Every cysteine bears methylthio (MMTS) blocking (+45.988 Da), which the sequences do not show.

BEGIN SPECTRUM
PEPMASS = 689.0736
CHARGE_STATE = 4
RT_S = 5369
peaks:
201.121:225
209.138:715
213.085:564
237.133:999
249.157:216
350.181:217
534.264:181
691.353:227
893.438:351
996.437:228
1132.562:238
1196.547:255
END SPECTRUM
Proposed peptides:
1. HVPLHDLDGTM[Oxidation]PDLSSESGQM[Oxidation]VIDK: 0.60
2. another sequence or form: 0.40
Fragment matches:
m/z 893.438: y8
m/z 1196.547: y11
m/z 237.133: b2
m/z 350.181: b6^2+
m/z 534.264: b10-18^2+
m/z 209.138: a2
m/z 213.085: internal PD

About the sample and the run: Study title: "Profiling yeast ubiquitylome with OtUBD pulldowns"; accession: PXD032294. The sample is from Saccharomyces cerevisiae. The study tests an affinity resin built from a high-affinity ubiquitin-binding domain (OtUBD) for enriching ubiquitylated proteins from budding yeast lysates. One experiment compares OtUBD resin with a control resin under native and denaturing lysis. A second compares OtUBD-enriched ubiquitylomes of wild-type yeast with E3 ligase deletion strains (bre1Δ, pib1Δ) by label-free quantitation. Experimental condition: material: whole cell lysate, affinity pulldown eluate; medium: YPD; time: mid-exponential phase. The digest was prepared with trypsin. Which instrument? Q Exactive.